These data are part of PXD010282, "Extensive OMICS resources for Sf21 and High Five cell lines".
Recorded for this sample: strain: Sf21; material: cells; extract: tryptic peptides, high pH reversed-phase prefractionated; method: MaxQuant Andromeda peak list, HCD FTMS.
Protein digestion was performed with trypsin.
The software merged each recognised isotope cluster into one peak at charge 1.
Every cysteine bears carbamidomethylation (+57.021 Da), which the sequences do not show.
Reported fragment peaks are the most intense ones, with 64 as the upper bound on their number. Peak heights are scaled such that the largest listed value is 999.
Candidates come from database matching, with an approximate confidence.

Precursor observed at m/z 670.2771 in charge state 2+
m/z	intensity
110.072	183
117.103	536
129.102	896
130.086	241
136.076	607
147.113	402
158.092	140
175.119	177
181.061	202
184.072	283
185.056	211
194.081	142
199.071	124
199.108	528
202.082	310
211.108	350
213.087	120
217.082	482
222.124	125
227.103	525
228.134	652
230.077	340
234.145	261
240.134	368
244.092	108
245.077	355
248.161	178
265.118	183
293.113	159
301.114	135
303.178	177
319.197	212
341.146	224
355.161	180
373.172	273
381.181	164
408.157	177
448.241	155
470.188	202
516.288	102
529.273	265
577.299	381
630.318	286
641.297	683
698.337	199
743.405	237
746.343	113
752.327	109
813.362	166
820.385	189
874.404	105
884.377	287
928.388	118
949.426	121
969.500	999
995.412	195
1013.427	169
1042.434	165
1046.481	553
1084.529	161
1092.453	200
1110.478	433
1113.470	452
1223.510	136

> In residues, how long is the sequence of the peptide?
Number of residues: 11.

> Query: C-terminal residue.
K (lysine).

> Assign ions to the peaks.
| m/z | ion |
|---|---|
| 147.113 | y1 +K |
| 234.145 | y2 +S |
| 381.181 | y3 +M[+15.9949] |
| 641.297 | y5 +PY |
| 884.377 | y7 +NE |
| 1013.427 | y8 +E |
| 1110.478 | y9 +P |
| 230.077 | b2 +ND |
| 129.102 | y1-H2O |
| 130.086 | y1-NH3 |
| 577.299 | y5-CH4SO |
| 752.327 | y6-H2O |
| 820.385 | y7-CH4SO |
| 949.426 | y8-CH4SO |
| 995.412 | y8-H2O |
| 1046.481 | y9-CH4SO |
| 202.082 | a2 |
| 341.146 | int(PEN) |
| 408.157 | int(PYM[+15.9949]) |
| 470.188 | int(PENE) |
| 136.076 | immonium Y |

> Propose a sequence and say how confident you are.
NDPENEPYM[+15.9949]SK - 99%

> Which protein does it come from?
KIF-binding protein (LOC118265266, A0A9R0CYR9, Spodoptera frugiperda), residues 33 to 43 (not unique: other genes encoding it, 1).

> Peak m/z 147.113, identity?
Peak m/z 147.113 -> y1: the last residue (K), charge 1+.

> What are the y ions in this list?
y1, y2, y3, y5, y7, y8 and y9.

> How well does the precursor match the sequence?
Theory gives m/z 670.2772; the error is then -0.1 ppm.